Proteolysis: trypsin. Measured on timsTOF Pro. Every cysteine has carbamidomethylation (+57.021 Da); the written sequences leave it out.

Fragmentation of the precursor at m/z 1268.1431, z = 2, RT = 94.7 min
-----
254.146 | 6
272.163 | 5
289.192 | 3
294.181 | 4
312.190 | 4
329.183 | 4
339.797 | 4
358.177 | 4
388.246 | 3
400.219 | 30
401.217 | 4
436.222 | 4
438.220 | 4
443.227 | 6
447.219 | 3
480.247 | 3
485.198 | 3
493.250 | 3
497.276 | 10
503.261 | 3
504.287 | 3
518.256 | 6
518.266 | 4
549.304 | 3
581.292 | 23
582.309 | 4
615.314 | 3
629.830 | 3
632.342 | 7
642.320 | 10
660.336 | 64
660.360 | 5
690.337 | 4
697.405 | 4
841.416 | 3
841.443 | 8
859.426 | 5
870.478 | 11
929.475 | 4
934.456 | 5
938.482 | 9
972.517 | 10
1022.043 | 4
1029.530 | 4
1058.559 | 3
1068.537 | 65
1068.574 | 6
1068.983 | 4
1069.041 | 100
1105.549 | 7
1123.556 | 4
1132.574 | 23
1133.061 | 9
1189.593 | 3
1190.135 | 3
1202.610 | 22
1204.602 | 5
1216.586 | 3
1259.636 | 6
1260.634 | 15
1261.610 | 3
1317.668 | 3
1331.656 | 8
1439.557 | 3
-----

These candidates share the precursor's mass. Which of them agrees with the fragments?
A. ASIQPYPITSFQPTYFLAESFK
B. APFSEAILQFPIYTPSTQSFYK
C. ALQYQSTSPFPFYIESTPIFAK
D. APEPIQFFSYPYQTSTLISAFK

Candidate A.

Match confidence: firm, 99%
Peak assignments: b3-H2O = 254.146; b3 = 272.163; y2 = 294.181; PIT internal = 312.190; SIQ internal = 329.183; PYP internal = 358.177; b4 = 400.219; b5-NH3 = 480.247; b5 = 497.276; y5 = 581.292; a6 = 632.342; b6-H2O = 642.320; b6 = 660.336; y7 = 841.443; b8 = 870.478; y16-H2O(2+) = 929.475; y16(2+) = 938.482; b10 = 1058.559; y18(2+) = 1068.537; y18(2+) M+1 = 1069.041; y9 = 1105.549; y19-H2O(2+) = 1123.556; y19(2+) = 1132.574; y10 = 1202.610; p-NH3(2+) = 1259.636